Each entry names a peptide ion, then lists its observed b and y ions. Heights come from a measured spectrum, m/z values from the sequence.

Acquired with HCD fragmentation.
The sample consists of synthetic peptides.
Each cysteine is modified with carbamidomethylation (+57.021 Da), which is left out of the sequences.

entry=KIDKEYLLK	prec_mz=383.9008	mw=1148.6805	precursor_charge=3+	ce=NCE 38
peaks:
> 147.113 100 [y1]
> 242.186 15 [b2]
> 260.197 70 [y2]
> 268.676 1 [y4++]
> 307.679 1 [b5++]
> 333.197 2 [y5++]
> 357.213 21 [b3]
> 373.281 25 [y3]
> 397.245 3 [y6++]
> 445.753 1 [b7++]
> 454.758 3 [y7++]
> 485.308 6 [b4]
> 536.344 17 [y4]
> 614.351 2 [b5]
> 665.387 13 [y5]
> 777.414 2 [b6]
> 793.482 5 [y6]
> 890.498 2 [b7]
> 908.509 6 [y7]

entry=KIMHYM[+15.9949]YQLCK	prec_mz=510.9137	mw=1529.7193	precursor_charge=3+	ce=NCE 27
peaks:
> 147.113 26 [y1]
> 242.186 3 [b2]
> 255.646 5 [b4++]
> 307.143 29 [y2]
> 337.178 6 [b5++]
> 373.227 3 [b3]
> 410.696 11 [b6++]
> 420.228 20 [y3]
> 429.696 3 [y6++]
> 492.228 11 [b7++]
> 510.286 90 [b4]
> 556.257 22 [b8++]
> 579.757 36 [y8++]
> 612.799 16 [b9++]
> 645.277 65 [y9++]
> 673.349 5 [b5]
> 692.814 5 [b10++]
> 701.819 100 [y10++]
> 711.349 40 [y5]
> 820.384 2 [b6]
> 858.385 16 [y6]
> 1021.448 15 [y7]
> 1111.506 2 [b8]
> 1158.507 2 [y8]
> 1224.590 2 [b9]

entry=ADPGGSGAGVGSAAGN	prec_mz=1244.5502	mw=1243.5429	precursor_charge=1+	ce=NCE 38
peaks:
> 133.061 38 [y1]
> 187.071 4 [b2]
> 190.082 46 [y2]
> 261.119 50 [y3]
> 332.156 23 [y4]
> 341.146 5 [b4]
> 398.167 17 [b5]
> 419.188 10 [y5]
> 476.210 22 [y6]
> 485.199 30 [b6]
> 542.221 64 [b7]
> 575.278 12 [y7]
> 613.258 64 [b8]
> 632.300 15 [y8]
> 670.279 100 [b9]
> 769.348 38 [b10]
> 826.369 10 [b11]
> 913.401 8 [b12]
> 1058.486 10 [y14]

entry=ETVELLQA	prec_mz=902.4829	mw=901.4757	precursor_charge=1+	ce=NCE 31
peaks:
> 218.114 27 [y2]
> 231.098 20 [b2]
> 330.166 51 [b3]
> 331.198 12 [y3]
> 444.282 3 [y4]
> 459.209 100 [b4]
> 572.293 52 [b5]
> 573.324 1 [y5]
> 685.377 10 [b6]
> 813.435 1 [b7]

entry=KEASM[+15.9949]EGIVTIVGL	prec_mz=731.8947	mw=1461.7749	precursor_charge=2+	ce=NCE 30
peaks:
> 132.102 15 [y1]
> 189.123 42 [y2]
> 258.145 2 [b2]
> 288.192 62 [y3]
> 329.182 6 [b3]
> 375.160 5 [b7++]
> 401.276 7 [y4]
> 416.214 3 [b4]
> 431.702 16 [b8++]
> 481.237 26 [b9++]
> 502.324 6 [y5]
> 531.760 100 [b10++]
> 563.249 5 [b5]
> 588.302 20 [b11++]
> 637.837 11 [b12++]
> 666.347 8 [b13++]
> 692.292 6 [b6]
> 749.313 11 [b7]
> 862.398 51 [b8]
> 961.466 46 [b9]
> 1062.514 67 [b10]
> 1175.598 63 [b11]
> 1274.666 9 [b12]
> 1331.688 4 [b13]

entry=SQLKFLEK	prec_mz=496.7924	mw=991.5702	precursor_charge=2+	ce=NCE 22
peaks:
> 147.113 45 [y1]
> 216.098 100 [b2]
> 276.155 14 [y2]
> 329.182 21 [b3]
> 389.239 11 [y3]
> 389.247 11 [y6++]
> 423.740 2 [b7++]
> 453.276 10 [y7++]
> 457.277 3 [b4]
> 536.308 16 [y4]
> 604.345 4 [b5]
> 664.403 20 [y5]
> 717.429 7 [b6]
> 777.487 48 [y6]
> 846.472 19 [b7]

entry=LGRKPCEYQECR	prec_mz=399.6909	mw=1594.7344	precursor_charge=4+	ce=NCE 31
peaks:
> 168.078 3 [y2++]
> 171.113 4 [b2]
> 175.119 43 [y1]
> 327.214 9 [b3]
> 335.150 100 [y2]
> 356.700 8 [b6++]
> 421.221 41 [b7++]
> 455.309 8 [b4]
> 464.192 63 [y3]
> 502.753 61 [b8++]
> 552.362 3 [b5]
> 566.782 11 [b9++]
> 841.435 6 [b7]

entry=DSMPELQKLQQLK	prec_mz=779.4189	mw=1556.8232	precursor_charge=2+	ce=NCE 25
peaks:
> 147.113 6 [y1]
> 203.066 3 [b2]
> 260.197 6 [y2]
> 334.107 3 [b3]
> 388.255 4 [y3]
> 431.159 1 [b4]
> 499.821 2 [y8++]
> 516.314 4 [y4]
> 560.202 2 [b5]
> 564.343 1 [y9++]
> 585.795 1 [b10++]
> 612.869 100 [y10++]
> 629.398 5 [y5]
> 649.824 4 [b11++]
> 673.286 2 [b6]
> 678.389 15 [y11++]
> 706.366 3 [b12++]
> 721.905 20 [y12++]
> 757.493 9 [y6]
> 801.345 3 [b7]
> 885.552 7 [y7]
> 998.636 4 [y8]
> 1042.524 3 [b9]
> 1127.678 2 [y9]
> 1170.582 2 [b10]
> 1224.731 17 [y10]
> 1298.641 1 [b11]
> 1411.725 1 [b12]

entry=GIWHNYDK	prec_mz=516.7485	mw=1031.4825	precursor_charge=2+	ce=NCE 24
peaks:
> 147.113 20 [y1]
> 171.113 16 [b2]
> 431.696 100 [y6++]
> 488.238 5 [y7++]
> 494.251 5 [b4]
> 539.246 15 [y4]
> 676.305 30 [y5]
> 862.384 39 [y6]
> 886.384 21 [b7]

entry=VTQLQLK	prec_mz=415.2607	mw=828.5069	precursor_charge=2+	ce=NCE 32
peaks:
> 147.113 31 [y1]
> 201.123 45 [b2]
> 251.173 1 [y4++]
> 260.197 55 [y2]
> 315.203 3 [y5++]
> 329.182 3 [b3]
> 365.727 7 [y6++]
> 388.255 43 [y3]
> 442.266 2 [b4]
> 501.340 92 [y4]
> 570.325 1 [b5]
> 629.398 62 [y5]
> 730.446 100 [y6]